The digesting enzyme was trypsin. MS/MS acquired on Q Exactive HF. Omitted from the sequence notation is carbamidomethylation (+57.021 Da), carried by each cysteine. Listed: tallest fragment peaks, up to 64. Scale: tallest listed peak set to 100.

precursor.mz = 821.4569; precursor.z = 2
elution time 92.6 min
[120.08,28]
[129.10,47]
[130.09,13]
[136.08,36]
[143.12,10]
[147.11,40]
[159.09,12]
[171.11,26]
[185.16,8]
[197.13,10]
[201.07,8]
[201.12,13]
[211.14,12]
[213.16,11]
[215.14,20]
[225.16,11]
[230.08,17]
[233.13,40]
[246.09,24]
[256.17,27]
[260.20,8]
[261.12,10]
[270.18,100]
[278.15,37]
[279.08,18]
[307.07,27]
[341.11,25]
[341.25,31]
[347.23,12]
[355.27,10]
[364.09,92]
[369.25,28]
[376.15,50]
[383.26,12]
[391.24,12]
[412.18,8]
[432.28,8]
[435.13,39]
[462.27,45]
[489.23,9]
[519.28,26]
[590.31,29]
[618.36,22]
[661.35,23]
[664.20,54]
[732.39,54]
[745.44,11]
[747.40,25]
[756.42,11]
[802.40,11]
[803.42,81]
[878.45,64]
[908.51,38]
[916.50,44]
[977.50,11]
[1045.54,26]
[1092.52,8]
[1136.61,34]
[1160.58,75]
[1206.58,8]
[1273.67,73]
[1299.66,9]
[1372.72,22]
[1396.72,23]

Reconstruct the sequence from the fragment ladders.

The 2+ precursor ion, m/z 821.4569, has neutral mass 1640.899 Da.

Here is the y series, read from the C-terminus and starting from water plus a proton (19.018):
y1 147.11: +128.09 = K
y2 260.20: +113.09 = L/I
y3 347.23: +87.03 = S
y5 519.28: +172.05 = a gap, perhaps D + G
y6 590.31: +71.03 = A
y7 661.35: +71.04 = A
y8 732.39: +71.04 = A
y9 803.42: +71.03 = A
y10 916.50: +113.08 = L/I
y11 1045.54: +129.04 = E
y12 1160.58: +115.04 = D
y13 1273.67: +113.09 = L/I
What remains between the final y ion and the whole peptide (MH+)? 368.24 = residues not identified by this step

b series, reading in from the N-terminus, initial value a proton (1.007):
b2 171.11: +170.10 = a gap, perhaps A + V, or G + L/I
b3 270.18: +99.07 = V
b4 369.25: +99.07 = V

Partial sequence: [170.10 Da]VVLDELAAAA[172.05 Da]SLK. Mass does not tell L from I, so L stands for either.

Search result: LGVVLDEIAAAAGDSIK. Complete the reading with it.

LG weighs 170.106, for the gap of 170.10.
GD weighs 172.048, for the gap of 172.05.
Calculated mass 1640.899 Da; observed 1640.899 Da.

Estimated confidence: 0.99
Assignments: {"y1-H2O": 129.10, "y1-NH3": 130.09, "a2": 143.12, "y1": 147.11, "b2": 171.11, "int. GVV": 256.17, "y2": 260.20, "b3": 270.18, "a4": 341.25, "y3": 347.23, "b4": 369.25, "y5": 519.28, "y6": 590.31, "y7": 661.35, "y8": 732.39, "y9": 803.42, "y10": 916.50, "y11": 1045.54, "y12": 1160.58, "y13": 1273.67, "y14": 1372.72}